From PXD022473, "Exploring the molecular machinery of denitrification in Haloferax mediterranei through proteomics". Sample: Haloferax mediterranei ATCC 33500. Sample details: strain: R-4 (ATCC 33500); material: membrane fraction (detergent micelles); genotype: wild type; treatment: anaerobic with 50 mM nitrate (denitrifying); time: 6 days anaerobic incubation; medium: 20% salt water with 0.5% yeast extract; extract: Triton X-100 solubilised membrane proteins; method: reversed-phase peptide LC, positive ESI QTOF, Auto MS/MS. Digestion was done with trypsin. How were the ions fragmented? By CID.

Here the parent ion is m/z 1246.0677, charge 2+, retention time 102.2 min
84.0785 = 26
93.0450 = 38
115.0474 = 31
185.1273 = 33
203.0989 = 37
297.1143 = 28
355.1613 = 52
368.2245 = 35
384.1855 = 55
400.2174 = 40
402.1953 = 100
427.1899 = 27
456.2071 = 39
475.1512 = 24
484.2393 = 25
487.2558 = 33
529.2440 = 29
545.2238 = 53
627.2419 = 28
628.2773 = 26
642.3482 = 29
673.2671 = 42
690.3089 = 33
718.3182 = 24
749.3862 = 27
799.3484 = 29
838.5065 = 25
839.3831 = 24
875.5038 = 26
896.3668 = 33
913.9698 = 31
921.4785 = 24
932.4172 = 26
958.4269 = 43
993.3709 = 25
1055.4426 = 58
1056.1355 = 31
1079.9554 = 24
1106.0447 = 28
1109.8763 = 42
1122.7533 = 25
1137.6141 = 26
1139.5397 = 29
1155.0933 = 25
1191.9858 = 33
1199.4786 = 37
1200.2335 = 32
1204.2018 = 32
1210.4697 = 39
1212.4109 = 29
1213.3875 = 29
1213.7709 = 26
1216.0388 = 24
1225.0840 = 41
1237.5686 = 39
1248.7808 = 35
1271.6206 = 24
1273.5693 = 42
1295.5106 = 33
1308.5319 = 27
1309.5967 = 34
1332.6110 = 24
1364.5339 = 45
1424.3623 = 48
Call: (carb)-EKTPEQAMSDLASQLEQTEQNA [tentative, 40%]; none of these [tentative, 60%]
Ion assignments:
402.1953 b3+
384.1855 b3-H2O+
545.2238 y5-NH3+
355.1613 internal PEQ
958.4269 b8+
1273.5693 b11+
673.2671 y6-NH3+
400.2174 internal LASQ
1237.5686 parent-NH3++
456.2071 internal TPEQ
690.3089 y6+
628.2773 b11-H2O++
932.4172 y8+